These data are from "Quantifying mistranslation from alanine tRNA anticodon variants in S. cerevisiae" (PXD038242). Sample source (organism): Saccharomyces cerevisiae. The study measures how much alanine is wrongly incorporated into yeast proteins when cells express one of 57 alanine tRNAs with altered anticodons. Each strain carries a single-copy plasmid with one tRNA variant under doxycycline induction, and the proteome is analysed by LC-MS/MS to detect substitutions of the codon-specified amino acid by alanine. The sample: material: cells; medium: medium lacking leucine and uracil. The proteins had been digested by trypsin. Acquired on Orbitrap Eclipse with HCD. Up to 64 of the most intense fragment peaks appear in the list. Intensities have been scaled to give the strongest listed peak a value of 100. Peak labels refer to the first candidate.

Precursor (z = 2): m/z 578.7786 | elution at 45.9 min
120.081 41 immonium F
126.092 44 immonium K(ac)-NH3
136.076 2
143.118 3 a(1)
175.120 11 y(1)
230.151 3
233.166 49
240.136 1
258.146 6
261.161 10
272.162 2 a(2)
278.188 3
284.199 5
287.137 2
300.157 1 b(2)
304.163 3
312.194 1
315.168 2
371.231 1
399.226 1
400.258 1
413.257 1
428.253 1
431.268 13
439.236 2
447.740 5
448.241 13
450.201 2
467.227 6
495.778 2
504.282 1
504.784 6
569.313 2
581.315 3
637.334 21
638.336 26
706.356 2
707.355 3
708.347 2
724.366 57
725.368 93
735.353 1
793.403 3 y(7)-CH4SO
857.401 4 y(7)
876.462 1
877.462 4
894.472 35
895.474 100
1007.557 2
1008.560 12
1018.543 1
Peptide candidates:
  K[+42.0106]EGPSFM[+15.9949]FR 85%
Molecular formula: C52H77N13O15S | Calculated monoisotopic mass: 1155.5383 Da | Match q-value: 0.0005